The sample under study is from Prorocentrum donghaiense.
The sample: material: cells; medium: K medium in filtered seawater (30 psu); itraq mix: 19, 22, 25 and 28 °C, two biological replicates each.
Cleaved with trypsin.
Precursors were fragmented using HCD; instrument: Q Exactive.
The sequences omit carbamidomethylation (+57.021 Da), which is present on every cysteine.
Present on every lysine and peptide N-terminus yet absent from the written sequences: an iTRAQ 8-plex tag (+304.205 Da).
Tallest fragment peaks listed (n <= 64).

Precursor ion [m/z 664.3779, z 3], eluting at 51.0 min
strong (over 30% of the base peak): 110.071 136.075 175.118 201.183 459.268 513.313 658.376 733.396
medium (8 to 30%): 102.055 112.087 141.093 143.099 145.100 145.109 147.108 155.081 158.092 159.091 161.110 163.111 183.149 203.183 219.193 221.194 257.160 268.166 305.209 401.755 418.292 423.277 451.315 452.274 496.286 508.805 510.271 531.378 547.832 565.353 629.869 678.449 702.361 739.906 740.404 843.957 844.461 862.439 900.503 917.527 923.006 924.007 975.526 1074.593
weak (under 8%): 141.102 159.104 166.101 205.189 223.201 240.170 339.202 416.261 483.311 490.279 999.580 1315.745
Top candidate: LIRDDVLEGYPGLAR [0.99]
Modified residues: only the fixed ones
Theoretical neutral mass: 1990.1154 Da
Error: -1.8 ppm
Cleavages seen: 11 of 14
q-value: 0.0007
Source protein: GST C-terminal domain-containing protein (PCOR1329_LOCUS4175, A0ABN9PQX9)
Location: 227-241
Ion assignments:
175.12	y1
416.26	y4
513.31	y5
257.16	y5^2
733.40	y7
862.44	y8
975.53	y9
1074.59	y10
418.29	b1
531.38	b2
401.76	b4^2
917.53	b5
459.27	b5^2
508.81	b6^2
565.35	b7^2
629.87	b8^2
1315.75	b9
658.38	b9^2
739.91	b10^2
158.09	y1-NH3
496.29	y5-NH3
900.50	b5-NH3
999.58	b6-NH3
155.08	internal-PG
268.17	internal-PGL
339.20	internal-PGLA
102.06	imm(E)
112.09	imm(R-NH3)
136.08	imm(Y)
305.21	tag ion
740.40	b10^2 iso1